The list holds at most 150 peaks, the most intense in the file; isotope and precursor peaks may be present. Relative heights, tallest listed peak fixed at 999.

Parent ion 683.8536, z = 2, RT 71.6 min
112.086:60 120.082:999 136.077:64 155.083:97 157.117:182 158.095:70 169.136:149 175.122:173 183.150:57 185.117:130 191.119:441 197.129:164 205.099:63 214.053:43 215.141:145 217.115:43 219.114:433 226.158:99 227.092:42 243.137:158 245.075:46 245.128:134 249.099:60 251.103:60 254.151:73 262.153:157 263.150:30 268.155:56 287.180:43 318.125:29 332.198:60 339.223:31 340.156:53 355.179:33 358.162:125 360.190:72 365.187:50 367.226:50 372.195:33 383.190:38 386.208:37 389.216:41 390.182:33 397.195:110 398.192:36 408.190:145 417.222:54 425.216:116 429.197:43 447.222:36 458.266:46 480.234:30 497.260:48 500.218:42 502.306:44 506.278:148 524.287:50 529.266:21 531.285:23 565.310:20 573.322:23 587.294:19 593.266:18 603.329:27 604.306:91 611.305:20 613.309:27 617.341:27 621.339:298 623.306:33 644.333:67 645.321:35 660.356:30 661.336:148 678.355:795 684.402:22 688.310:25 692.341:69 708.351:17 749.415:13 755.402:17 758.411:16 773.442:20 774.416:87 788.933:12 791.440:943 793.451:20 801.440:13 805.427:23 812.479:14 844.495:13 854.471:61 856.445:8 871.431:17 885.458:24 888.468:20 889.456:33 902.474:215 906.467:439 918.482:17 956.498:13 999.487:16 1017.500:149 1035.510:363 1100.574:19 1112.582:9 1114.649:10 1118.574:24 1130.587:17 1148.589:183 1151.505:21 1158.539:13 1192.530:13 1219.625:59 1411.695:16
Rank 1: FALEDLGPVYSR - 99%
Monoisotopic mass: 1365.6929 Da; Precursor error: -0.2 ppm; Matched intensity: 73%; Cleavages seen: 11 of 11; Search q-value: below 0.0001; Taxon: Corynebacterium glutamicum; Neutral mass: 1365.693 Da
Peaks accounted for:
| m/z | ion |
|---|---|
| 175.12 | y1 |
| 262.15 | y2 |
| 425.22 | y3 |
| 524.29 | y4 |
| 621.34 | y5 |
| 678.36 | y6 |
| 791.44 | y7 |
| 906.47 | y8 |
| 1035.51 | y9 |
| 1148.59 | y10 |
| 1219.63 | y11 |
| 219.11 | b2 |
| 332.20 | b3 |
| 158.10 | y1-NH3 |
| 245.13 | y2-NH3 |
| 408.19 | y3-NH3 |
| 506.28 | y4-H2O |
| 603.33 | y5-H2O |
| 604.31 | y5-NH3 |
| 660.36 | y6-H2O |
| 661.34 | y6-NH3 |
| 773.44 | y7-H2O |
| 774.42 | y7-NH3 |
| 888.47 | y8-H2O |
| 889.46 | y8-NH3 |
| 1017.50 | y9-H2O |
| 1130.59 | y10-H2O |
| 191.12 | a2 |
| 155.08 | int GP |
| 169.14 | int PV-CO |
| 197.13 | int PV |
| 215.14 | int LE-CO |
| 243.14 | int LE |
| 251.10 | int YS |
| 254.15 | int GPV |
| 358.16 | int LED |
| 383.19 | int DLGP |
| 429.20 | int ALED |
| 447.22 | int PVYS |
| 112.09 | imm(R-NH3) |
| 120.08 | imm(F) |
| 136.08 | imm(Y) |

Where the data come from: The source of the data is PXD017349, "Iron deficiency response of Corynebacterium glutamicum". Sample organism: Corynebacterium glutamicum ATCC 13032. Cells disrupted by bead beating; soluble proteins digested in solution with trypsin; ultrafiltered through a 10 kDa filter; nanoLC-MS/MS shotgun (DDA) and SWATH-MS on a TripleTOF 6600. The sample: strain: ATCC 13032; genotype: wild type; material: cells; medium: glucose minimal medium; time: late exponential phase; treatment: regular iron; dose: 36 µM iron. The protein sample was treated with trypsin for digestion. The instrument used was TripleTOF 6600.